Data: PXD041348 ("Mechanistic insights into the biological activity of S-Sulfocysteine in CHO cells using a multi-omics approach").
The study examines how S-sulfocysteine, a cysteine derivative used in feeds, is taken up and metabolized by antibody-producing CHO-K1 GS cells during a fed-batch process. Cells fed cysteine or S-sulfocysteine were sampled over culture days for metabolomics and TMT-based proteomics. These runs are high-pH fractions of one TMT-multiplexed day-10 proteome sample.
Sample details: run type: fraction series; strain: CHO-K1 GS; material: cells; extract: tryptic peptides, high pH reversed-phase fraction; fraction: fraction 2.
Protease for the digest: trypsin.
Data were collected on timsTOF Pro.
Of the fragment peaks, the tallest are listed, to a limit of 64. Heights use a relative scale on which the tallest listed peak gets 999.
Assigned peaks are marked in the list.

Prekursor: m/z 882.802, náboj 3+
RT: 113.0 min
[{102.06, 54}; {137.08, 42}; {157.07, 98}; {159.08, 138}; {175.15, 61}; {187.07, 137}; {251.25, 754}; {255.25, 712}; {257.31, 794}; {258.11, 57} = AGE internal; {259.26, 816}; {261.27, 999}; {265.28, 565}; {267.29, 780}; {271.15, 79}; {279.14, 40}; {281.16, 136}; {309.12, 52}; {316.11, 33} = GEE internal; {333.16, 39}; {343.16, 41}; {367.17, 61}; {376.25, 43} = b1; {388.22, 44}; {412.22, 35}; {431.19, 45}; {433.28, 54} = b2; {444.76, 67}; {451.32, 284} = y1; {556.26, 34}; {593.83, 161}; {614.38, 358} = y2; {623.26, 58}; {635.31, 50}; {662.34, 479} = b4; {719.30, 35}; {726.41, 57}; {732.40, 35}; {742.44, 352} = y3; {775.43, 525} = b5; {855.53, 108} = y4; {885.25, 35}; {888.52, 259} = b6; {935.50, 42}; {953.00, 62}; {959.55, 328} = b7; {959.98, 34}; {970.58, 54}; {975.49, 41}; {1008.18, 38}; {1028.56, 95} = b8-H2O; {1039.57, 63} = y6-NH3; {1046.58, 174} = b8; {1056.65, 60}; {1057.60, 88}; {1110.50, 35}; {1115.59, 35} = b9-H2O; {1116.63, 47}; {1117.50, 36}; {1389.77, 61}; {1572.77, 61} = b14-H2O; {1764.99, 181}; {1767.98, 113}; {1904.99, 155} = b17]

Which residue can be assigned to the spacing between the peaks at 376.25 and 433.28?
For a gap of 57.03, the match is glycine (G), with residue mass 57.02.

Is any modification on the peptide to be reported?
Yes, this peptide carries a TMTpro tag on the N-terminus and a TMTpro tag on K20.

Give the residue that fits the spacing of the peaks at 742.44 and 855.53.
The distance between the peaks is 113.09, which fits the residue mass of leucine or isoleucine (L/I), 113.08.

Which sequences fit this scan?
[+304.2071]-AGNDLIASSAGEEASNLQYK[+304.2071] (confidence 99%)

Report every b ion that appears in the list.
b1, b2, b4, b5, b6, b7, b8 and b17.